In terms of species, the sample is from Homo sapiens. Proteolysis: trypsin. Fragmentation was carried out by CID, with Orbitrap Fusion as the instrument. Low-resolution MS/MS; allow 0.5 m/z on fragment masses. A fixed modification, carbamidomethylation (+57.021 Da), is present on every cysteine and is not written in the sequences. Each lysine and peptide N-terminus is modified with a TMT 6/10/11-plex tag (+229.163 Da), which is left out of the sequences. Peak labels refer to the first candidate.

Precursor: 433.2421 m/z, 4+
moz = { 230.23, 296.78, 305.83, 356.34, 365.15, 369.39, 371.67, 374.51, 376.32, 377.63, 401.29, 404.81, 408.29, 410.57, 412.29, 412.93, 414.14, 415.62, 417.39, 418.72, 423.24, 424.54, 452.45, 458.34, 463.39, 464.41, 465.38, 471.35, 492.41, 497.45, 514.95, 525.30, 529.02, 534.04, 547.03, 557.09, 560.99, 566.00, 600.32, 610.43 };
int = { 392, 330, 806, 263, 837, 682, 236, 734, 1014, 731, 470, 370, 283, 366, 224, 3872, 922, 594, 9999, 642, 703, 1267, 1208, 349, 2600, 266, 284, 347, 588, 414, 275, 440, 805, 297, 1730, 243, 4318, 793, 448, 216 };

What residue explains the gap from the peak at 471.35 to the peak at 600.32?
The difference is 128.97, which corresponds to glutamate (E), residue mass 129.04.

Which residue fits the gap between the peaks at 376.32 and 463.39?
That is a gap of 87.07, so it matches serine (S) (residue mass 87.03).

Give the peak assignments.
[(376.32, "y(1)"), (463.39, "y(2)"), (610.43, "y(3)"), (305.83, "y(3)++"), (471.35, "b(2)"), (600.32, "b(3)"), (560.99, "b(7)++"), (452.45, "b(9)+++ or y(9)-H2O+++"), (464.41, "y(2) isotope")]

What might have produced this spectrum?
#1 QLEHVM[+15.9949]HFSK (confidence 99%)